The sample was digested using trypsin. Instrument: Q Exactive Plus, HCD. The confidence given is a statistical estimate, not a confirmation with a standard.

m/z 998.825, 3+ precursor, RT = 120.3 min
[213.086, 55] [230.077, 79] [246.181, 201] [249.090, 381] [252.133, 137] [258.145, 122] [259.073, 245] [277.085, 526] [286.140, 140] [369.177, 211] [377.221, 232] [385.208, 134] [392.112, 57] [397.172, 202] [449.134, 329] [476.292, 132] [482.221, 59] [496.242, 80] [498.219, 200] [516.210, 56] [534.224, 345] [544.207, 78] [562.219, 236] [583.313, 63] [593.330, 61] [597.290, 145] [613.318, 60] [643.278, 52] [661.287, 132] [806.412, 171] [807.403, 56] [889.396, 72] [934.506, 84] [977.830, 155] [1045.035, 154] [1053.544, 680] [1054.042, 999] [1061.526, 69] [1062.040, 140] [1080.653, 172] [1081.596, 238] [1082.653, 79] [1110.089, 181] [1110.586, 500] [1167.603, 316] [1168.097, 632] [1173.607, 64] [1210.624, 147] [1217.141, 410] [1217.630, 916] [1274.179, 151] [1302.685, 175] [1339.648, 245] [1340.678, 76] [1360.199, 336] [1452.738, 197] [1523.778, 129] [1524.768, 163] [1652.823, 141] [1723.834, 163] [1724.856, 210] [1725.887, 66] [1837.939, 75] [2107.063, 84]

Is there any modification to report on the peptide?
Yes, the peptide bears oxidation on M1 and deamidation on N3.

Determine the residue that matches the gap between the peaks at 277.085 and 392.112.
Gap of 115.027 observed, consistent with residue mass 115.027 for asparagine (N) with deamidation.

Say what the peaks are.
246.181 y_2, 377.221 y_3, 476.292 y_4, 806.412 y_7, 934.506 y_8, 1210.624 y_10, 1339.648 y_11, 1452.738 y_12, 1523.778 y_13, 1652.823 y_14, 1053.544 y_19(2+), 1110.089 y_20(2+), 1167.603 y_21(2+), 1217.141 y_22(2+), 277.085 b_2, 392.112 b_3, 449.134 b_4, 562.219 b_5, 661.287 b_6, 889.396 b_8, 597.290 y_10-17(2+), 1045.035 y_19-17(2+), 213.086 b_2-64, 259.073 b_2-18, 498.219 b_5-64, 544.207 b_5-18, 643.278 b_6-18, 249.090 a_2, 534.224 a_5, 286.140 N(+0.98)GI internal, 385.208 N(+0.98)GIV internal, 583.313 PATLAE internal, 1054.042 y_19(2+) 13C, 1168.097 y_21(2+) 13C

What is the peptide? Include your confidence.
M(+15.99)EN(+0.98)GIVDLPATLAEALEEFKSNEVMVK
Estimated confidence: 98%
Could also be: -